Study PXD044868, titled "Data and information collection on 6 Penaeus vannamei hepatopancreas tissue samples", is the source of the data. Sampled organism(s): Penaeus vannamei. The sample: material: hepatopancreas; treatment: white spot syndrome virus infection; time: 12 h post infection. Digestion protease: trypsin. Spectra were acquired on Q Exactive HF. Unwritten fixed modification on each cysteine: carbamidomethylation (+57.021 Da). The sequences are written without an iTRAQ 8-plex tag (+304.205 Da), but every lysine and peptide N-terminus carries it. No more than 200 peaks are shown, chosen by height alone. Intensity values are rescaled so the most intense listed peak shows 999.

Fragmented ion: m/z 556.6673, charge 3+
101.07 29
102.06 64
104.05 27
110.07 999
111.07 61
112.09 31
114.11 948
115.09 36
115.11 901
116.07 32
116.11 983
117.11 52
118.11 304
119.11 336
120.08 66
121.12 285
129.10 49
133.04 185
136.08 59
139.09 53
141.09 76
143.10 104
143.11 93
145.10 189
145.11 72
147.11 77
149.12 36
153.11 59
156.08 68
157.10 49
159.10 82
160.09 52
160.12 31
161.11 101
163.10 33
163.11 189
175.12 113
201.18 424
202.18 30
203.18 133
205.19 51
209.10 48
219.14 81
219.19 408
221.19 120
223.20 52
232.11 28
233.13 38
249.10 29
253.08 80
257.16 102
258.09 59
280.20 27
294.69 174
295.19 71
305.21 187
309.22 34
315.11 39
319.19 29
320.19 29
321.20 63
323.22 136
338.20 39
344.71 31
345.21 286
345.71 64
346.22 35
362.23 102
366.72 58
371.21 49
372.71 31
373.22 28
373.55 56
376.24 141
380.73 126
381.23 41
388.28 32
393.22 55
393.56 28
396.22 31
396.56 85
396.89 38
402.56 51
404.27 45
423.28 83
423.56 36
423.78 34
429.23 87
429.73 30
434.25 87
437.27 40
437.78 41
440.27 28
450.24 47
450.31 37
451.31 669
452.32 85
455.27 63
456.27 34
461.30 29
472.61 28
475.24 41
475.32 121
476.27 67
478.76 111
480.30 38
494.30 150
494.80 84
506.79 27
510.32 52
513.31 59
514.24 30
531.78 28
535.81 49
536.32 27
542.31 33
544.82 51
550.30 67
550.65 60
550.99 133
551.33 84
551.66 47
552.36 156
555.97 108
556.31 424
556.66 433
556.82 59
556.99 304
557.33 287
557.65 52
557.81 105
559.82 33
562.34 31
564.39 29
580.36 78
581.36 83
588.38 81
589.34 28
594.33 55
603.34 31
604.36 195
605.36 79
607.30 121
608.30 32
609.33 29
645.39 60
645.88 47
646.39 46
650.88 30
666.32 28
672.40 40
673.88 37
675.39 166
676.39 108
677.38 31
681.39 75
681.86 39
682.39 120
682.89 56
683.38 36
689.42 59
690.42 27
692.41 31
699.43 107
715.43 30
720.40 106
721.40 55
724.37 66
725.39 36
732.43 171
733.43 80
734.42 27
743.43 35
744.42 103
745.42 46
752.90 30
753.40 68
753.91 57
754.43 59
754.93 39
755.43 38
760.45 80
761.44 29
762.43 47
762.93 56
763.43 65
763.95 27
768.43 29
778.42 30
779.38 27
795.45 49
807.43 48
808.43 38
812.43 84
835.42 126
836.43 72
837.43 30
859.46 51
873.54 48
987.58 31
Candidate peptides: {"RLDAINTEK": 0.99}
Modifications: only the fixed ones | Precursor mass error: -1.6 ppm | Backbone bonds with an ion: 6 of 8 | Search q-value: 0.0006 | Organism: Penaeus vannamei | Order not shown by the fragments: R1-D3
Identified fragments:
451.31  y1+
580.36  y2+
795.45  y4+
689.42  b3+
345.21  b3++
760.45  b4+
380.73  b4++
873.54  b5+
437.27  b5++
987.58  b6+
494.30  b6++
544.82  b7++
562.34  y2-H2O+
778.42  y4-NH3+
672.40  b3-NH3+
743.43  b4-NH3+
535.81  b7-H2O++
550.65  p-H2O+++
550.99  p-NH3+++
556.66  p+++
102.06  imm E
112.09  imm R-NH3
305.21  tag ion
114.11  tag reporter
115.11  tag reporter
116.11  tag reporter
117.11  tag reporter
118.11  tag reporter
119.11  tag reporter
121.12  tag reporter
345.71  b3++ 13C
346.22  b3++ 13C2
381.23  b4++ 13C
437.78  b5++ 13C
452.32  y1+ 13C
494.80  b6++ 13C
556.99  p+++ 13C
557.33  p+++ 13C2
690.42  b3+ 13C
Likely also present: GLEACVSGHK, 3+, precursor 555.98. Ions: b2+ 475.32, b3+ 604.36, y3+ 645.39, b4+ 675.39, y4+ 732.43, b5+ 835.42